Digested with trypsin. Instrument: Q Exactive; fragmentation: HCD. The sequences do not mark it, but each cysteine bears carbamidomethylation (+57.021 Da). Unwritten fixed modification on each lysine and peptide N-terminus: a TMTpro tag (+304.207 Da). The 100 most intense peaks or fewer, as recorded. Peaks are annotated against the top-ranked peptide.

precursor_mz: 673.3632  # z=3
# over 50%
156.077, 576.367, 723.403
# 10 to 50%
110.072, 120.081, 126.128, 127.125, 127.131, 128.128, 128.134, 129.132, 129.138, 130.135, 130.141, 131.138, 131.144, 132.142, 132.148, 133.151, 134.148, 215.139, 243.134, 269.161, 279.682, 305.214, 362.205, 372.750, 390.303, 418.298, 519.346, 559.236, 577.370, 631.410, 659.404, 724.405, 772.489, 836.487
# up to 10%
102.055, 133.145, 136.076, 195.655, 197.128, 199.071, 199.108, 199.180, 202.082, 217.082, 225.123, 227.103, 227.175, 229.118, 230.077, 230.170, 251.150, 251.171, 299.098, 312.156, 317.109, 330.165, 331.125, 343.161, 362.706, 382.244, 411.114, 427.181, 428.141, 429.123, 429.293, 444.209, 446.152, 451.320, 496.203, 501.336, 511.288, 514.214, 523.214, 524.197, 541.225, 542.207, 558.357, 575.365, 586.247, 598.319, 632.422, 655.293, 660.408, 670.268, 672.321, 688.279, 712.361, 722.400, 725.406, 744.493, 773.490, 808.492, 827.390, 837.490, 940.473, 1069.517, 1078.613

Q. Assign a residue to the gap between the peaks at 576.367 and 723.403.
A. The peaks are 147.036 apart, matching methionine (M) with oxidation with residue mass 147.035.

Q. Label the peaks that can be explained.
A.
- 576.367: b3
- 723.403: b4
- 156.077: y1
- 836.487: b5
- 659.404: b4-64
- 110.072: imm(H)
- 418.298: b1
- 269.161: y2
- 724.405: b4 iso1
- 577.370: b3 iso1
- 134.148: reporter
- 128.128: reporter
- 519.346: b2
- 128.134: reporter
- 243.134: LE internal
- 129.132: reporter
- 132.142: reporter
- 127.125: reporter
- 130.135: reporter
- 130.141: reporter
- 215.139: LE-28 internal
- 126.128: reporter
- 131.144: reporter
- 132.148: reporter
- 772.489: b5-64
- 305.214: tag ion
- 133.151: reporter
- 129.138: reporter
- 390.303: a1
- 127.131: reporter
- 131.138: reporter
- 133.145: reporter
- 837.490: b5 iso1
- 808.492: a5
- 446.152: DNSE internal
- 382.244: y3
- 199.180: LL-28 internal
- 230.077: DN internal
- 827.390: y7
- 331.125: NSE internal
- 299.098: DNS-18 internal
- 330.165: SEL internal
- 202.082: NS internal
- 251.150: y2-18
- 558.357: b3-18
- 317.109: DNS internal
- 102.055: imm(E)
- 217.082: SE internal
- 660.408: b4-64 iso1
- 444.209: NSEL internal
- 1069.517: y9
- 598.319: y5
- 712.361: y6
- 199.071: SE-18 internal
- 225.123: LE-18 internal
- 227.175: LL internal
- 940.473: y8
- 229.118: ID internal
- 773.490: b5-64 iso1
- 501.336: b2-18
- 725.406: b4 iso2
- 1078.613: b7
- 511.288: y4
- 343.161: IDN internal
- 312.156: SEL-18 internal

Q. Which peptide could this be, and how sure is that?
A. ITGM(ox)LLEIDNSELLH - very strong